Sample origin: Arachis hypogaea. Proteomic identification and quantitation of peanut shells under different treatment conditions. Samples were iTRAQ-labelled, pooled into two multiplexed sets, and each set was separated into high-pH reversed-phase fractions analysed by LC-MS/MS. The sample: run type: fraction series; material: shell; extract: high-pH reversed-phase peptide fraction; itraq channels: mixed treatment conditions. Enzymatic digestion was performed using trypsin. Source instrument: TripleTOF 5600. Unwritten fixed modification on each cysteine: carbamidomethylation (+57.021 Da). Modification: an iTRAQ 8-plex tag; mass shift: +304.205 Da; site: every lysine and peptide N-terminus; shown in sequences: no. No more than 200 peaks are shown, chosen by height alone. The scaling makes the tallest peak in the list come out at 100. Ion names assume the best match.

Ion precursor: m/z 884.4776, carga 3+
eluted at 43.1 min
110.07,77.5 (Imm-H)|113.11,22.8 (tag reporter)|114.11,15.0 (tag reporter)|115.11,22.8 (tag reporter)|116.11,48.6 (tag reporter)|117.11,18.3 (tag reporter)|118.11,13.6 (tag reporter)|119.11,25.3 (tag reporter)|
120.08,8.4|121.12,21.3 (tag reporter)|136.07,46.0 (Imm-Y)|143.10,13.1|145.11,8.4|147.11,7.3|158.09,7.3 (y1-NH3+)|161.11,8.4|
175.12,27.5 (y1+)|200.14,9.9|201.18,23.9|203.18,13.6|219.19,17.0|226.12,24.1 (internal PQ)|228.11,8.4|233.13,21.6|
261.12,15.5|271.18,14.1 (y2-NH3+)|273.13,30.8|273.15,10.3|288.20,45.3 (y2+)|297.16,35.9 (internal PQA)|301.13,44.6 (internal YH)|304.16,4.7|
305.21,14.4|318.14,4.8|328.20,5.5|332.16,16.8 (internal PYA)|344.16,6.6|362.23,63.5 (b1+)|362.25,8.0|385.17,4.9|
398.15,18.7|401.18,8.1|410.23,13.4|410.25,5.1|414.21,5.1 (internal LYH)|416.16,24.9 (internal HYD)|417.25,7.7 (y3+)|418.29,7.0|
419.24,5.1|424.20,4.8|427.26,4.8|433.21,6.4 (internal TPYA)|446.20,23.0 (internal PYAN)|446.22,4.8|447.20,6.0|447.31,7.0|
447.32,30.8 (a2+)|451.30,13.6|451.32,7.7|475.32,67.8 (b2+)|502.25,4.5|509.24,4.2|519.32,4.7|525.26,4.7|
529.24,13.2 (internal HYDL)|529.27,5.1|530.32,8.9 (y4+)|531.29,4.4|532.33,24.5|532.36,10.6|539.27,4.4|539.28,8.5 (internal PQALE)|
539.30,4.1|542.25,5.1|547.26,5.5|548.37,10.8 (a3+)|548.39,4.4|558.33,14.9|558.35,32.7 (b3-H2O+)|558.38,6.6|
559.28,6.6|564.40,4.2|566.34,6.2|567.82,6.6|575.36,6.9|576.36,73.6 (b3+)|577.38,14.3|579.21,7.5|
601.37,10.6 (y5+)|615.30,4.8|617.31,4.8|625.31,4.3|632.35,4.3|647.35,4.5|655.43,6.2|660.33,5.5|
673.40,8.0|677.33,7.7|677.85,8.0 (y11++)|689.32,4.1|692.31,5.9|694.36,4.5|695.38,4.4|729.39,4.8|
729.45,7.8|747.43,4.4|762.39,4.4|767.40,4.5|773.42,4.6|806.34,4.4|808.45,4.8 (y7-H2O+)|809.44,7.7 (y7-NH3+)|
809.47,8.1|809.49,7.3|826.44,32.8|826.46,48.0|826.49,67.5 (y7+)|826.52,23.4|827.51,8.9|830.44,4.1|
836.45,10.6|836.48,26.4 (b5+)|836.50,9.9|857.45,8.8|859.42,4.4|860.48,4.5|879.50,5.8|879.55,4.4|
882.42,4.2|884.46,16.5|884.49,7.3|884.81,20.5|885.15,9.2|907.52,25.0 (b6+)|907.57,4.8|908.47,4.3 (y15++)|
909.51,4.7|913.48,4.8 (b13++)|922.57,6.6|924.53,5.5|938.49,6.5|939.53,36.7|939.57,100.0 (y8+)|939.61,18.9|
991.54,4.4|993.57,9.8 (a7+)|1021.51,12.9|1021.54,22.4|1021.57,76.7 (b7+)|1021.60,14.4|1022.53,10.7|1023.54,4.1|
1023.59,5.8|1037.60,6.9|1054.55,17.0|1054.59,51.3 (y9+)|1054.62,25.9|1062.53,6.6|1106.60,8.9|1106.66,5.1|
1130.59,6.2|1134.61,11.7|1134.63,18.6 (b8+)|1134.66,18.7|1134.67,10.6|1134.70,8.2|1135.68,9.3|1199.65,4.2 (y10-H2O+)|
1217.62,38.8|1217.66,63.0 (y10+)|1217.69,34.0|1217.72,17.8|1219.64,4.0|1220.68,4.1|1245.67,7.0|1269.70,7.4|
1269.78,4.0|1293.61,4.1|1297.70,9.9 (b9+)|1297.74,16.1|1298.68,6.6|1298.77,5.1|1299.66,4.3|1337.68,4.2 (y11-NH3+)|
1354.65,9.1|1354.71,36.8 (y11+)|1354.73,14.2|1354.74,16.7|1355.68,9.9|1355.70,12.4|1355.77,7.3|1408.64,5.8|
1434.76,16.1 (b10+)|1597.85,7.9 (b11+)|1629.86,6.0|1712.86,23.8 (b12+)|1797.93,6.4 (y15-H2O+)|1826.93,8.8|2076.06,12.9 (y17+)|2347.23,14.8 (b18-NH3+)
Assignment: GITPYANLYHYDLPQALELR
ID confidence: almost certain
Lower-ranked matches: none close
Theoretical neutral mass: 2650.4062 Da
Error: +1.8 ppm
Cleavages seen: 17 of 19
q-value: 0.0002
From protein: Beta-glucosidase (Ahy_B05g075276, A0A444Z0X0)
Position in protein: 155-174
Taxon: Arachis hypogaea
Order not fixed by the main ion series: P4-Y5, P14-Q15